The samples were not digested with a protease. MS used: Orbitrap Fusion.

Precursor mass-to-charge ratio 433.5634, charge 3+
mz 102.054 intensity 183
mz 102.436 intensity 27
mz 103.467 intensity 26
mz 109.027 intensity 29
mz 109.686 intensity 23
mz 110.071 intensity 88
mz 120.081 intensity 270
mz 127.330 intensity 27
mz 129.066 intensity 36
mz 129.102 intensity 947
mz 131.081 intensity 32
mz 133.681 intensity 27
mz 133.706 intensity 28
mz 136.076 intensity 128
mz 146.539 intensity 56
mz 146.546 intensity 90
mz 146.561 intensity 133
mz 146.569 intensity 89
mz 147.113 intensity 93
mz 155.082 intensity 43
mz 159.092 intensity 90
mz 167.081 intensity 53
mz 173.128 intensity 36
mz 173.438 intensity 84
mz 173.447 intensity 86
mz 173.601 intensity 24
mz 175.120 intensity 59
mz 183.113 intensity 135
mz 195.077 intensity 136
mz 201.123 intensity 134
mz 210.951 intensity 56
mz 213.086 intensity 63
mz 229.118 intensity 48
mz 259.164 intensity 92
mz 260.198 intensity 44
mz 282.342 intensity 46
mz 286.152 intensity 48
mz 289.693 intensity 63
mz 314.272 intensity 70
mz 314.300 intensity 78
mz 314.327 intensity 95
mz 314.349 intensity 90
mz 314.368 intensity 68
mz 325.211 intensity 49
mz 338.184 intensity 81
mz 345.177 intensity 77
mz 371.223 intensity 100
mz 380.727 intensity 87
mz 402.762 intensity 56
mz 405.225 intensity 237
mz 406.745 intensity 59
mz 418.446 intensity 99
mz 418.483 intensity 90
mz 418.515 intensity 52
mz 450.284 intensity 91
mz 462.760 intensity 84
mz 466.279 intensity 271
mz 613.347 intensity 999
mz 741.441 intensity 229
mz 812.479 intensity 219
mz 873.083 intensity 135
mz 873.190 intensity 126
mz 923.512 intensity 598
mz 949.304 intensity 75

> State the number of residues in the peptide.
10 residues in total.

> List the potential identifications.
EEVEAKFKRY
Posterior probability: 98%

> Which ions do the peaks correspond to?
613.347 y4; 923.512 y7-H2O; 466.279 y3; 120.081 imm F; 741.441 y5; 812.479 y6; 102.054 a1; 136.076 imm Y; 371.223 y5^2+; 338.184 y2; 406.745 y6^2+

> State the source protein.
MICOS complex subunit MIC19 (CHCHD3, Q9NX63), residues 168 to 177.

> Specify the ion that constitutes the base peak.
The annotation at m/z 613.347 is y4, which stands for the last 4 residues (FKRY), charge 1+.

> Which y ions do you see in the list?
y2, y3, y4, y5 and y6.

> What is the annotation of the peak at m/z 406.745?
The peak at m/z 406.745 comes from y6^2+, that is, the last 6 residues (AKFKRY), charge 2+.